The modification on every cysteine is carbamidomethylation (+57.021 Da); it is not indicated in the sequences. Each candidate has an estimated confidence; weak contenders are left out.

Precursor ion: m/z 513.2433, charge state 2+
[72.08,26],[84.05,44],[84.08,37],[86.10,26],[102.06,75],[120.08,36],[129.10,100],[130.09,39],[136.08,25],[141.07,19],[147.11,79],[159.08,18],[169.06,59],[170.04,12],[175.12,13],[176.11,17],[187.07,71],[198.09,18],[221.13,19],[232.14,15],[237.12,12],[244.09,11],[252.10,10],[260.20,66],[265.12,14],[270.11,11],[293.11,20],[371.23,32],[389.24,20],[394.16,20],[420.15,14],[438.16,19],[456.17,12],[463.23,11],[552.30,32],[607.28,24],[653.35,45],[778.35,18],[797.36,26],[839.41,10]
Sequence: EGGETYEIK, very high, 99%
Modified residues: none
Precursor mass error: +0.7 ppm
Share of listed intensity explained: 74%
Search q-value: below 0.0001
Source protein: RND transporter, hydrophobe/amphiphile efflux-1 (HAE1) family (MXAN_2967, Q1D847)
Taxon: Myxococcus xanthus
Order not shown by the fragments: E1-G2
Fragment annotation: 84.05 [Imm-E-H2O]; 84.08 [Imm-K-NH3]; 86.10 [Imm-L/I]; 102.06 [a1]; 129.10 [y1-H2O]; 130.09 [y1-NH3]; 136.08 [Imm-Y]; 147.11 [y1]; 159.08 [a2]; 169.06 [b2-H2O]; 187.07 [b2]; 237.12 [int(TY-CO)]; 244.09 [b3]; 260.20 [y2]; 265.12 [int(TY)]; 293.11 [int(YE)]; 371.23 [y3-H2O]; 389.24 [y3]; 394.16 [int(ETY)]; 456.17 [b5-H2O]; 552.30 [y4]; 653.35 [y5]; 839.41 [y7]

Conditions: organism=Myxococcus xanthus DK 1622. Experimental condition: strain: DK1622 derivative. Proteins were subjected to digestion with trypsin. Instrument of acquisition: Q Exactive.